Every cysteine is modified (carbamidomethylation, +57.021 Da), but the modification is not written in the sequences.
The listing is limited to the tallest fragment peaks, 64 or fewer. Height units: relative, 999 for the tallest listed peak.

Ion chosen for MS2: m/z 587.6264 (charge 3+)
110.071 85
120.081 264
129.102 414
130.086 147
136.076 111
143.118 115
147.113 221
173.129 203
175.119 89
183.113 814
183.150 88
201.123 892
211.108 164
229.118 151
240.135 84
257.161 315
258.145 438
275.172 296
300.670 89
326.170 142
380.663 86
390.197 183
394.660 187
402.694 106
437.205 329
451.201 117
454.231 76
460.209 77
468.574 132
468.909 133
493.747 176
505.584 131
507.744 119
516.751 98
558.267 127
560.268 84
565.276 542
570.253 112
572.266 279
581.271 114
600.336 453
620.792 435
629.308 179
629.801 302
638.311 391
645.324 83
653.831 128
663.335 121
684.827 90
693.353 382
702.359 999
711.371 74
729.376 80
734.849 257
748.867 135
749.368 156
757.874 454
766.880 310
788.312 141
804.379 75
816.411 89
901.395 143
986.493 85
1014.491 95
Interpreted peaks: {"147.113": "y1", "275.172": "y2", "390.197": "y3", "600.336": "y5", "300.670": "y5²⁺", "729.376": "y6", "653.831": "y11²⁺", "702.359": "y12²⁺", "468.574": "y12³⁺", "766.880": "y13²⁺", "816.411": "y14²⁺", "229.118": "b2", "129.102": "y1-H2O", "130.086": "y1-NH3", "257.161": "y2-H2O", "258.145": "y2-NH3", "711.371": "y6-H2O", "645.324": "y11-NH3²⁺", "693.353": "y12-H2O²⁺", "757.874": "y13-H2O²⁺", "211.108": "b2-H2O", "437.205": "b4-H2O", "788.312": "b7-H2O", "901.395": "b8-H2O", "201.123": "a2", "326.170": "internal VEP", "454.231": "internal PIDQ", "468.909": "y12³⁺ iso1"}
Call: EVEPALELLEPIDQK, carrying a calcium ion in place of two protons (+37.947 Da) at an undetermined site [fairly high]
Protein match: Rab GDP dissociation inhibitor alpha (GDI1, P21856) | Position in protein: 365-379 | Neutral mass: 1759.857 Da

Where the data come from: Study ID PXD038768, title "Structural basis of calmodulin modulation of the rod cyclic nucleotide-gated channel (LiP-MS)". The sample was prepared from Bos taurus. Sample conditions: material: rod outer segment membranes. Peptides were generated by digestion with trypsin. Fragmentation was carried out by HCD, with Orbitrap Exploris 480 as the instrument.